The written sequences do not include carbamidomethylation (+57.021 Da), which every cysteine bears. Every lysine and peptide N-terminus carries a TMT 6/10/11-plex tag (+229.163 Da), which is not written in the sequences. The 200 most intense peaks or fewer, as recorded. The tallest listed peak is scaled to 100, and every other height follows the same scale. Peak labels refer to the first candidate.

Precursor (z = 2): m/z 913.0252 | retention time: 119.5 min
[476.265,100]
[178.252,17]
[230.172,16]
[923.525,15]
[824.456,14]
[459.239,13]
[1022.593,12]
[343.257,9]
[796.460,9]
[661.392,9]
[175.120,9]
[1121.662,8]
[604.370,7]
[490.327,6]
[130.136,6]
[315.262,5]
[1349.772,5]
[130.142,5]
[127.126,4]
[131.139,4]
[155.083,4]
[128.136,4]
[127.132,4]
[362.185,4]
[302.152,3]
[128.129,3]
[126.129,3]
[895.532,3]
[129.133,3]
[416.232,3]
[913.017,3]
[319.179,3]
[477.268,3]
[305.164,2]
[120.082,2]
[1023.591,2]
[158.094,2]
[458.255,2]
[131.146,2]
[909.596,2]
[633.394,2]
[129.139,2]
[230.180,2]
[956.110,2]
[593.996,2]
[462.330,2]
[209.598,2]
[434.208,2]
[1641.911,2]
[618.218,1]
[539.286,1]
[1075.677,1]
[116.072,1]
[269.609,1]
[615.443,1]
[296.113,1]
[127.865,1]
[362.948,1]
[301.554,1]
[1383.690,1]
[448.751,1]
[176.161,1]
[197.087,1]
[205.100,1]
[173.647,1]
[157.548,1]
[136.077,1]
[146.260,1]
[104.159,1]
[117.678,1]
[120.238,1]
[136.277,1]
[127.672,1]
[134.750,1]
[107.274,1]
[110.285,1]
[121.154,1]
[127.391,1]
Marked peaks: y1+ (175.120); y4+ (476.265); b1+ (343.257); b2+ (490.327); b3+ (604.370); b4+ (661.392); b5+ (824.456); b6+ (923.525); b7+ (1022.593); b8+ (1121.662); b10+ (1349.772); y1-NH3+ (158.094); y2-NH3+ (305.164); y3-NH3+ (362.185); y4-H2O+ (458.255); y4-NH3+ (459.239); a1+ (315.262); a2+ (462.330); a4+ (633.394); a5+ (796.460); a6+ (895.532); prec++ (913.017); internal PG (155.083); internal GF (205.100); internal PGF (302.152); internal NGYV (434.208); immonium F (120.082); immonium Y (136.077); intact tag (230.172); tag reporter (126.129); tag reporter (127.126); tag reporter (127.132); tag reporter (128.129); tag reporter (128.136); tag reporter (129.133); tag reporter (129.139); tag reporter (130.136); tag reporter (130.142); tag reporter (131.139); tag reporter (131.146); y4+ M+1 (477.268); b7+ M+1 (1023.591)
Candidate peptides:
- LFNGYVVVIDPGFR | 99%
Molecular formula: C85[13C]4H134N19[15N]O21
Precursor error: +12.1 ppm
Backbone bonds with an ion: 10 of 13
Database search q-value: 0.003
From protein: Uncharacterized protein (Dhaf_3280, B8G2E8)
Measured neutral mass: 1824.036 Da

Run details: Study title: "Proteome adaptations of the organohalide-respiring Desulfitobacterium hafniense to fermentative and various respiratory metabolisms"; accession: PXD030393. The sample analysed here came from Desulfitobacterium hafniense DCB-2. Experimental condition: strain: DCB-2; material: cells; extract: OFF-Gel peptide fraction; fraction: 07. Digestion enzyme: trypsin. Instrument: Orbitrap Fusion Lumos (fragmentation by HCD).